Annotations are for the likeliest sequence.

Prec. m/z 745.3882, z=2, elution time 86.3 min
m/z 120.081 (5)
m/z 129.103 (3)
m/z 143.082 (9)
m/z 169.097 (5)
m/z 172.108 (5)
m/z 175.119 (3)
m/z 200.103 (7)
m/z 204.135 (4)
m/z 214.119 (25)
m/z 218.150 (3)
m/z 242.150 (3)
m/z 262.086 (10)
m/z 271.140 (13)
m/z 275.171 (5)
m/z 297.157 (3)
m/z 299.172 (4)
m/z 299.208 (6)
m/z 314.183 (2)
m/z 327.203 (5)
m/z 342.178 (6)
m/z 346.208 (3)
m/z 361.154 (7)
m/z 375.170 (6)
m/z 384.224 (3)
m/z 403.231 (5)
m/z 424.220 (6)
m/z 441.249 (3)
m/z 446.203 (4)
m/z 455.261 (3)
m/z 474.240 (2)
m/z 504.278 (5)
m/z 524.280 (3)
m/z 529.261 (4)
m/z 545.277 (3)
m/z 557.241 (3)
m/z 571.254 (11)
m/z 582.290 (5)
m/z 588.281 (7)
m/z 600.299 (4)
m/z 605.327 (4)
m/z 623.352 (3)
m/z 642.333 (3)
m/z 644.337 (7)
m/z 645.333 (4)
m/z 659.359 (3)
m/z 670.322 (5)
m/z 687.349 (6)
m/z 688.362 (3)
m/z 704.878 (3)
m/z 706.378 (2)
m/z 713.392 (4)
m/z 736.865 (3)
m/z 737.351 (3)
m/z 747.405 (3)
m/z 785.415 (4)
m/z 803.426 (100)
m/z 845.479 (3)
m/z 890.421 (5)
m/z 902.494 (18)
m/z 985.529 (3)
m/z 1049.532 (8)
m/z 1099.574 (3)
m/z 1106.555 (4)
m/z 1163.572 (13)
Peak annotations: no ion series assigned
First choice: unidentified
Measured neutral mass: 1488.762 Da

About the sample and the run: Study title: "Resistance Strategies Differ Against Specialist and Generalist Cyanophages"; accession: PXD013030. The sample: organism: Synechococcus; treatment: cyanophage infection. The peptides come from proteins digested with trypsin. Acquisition: HCD on Q Exactive.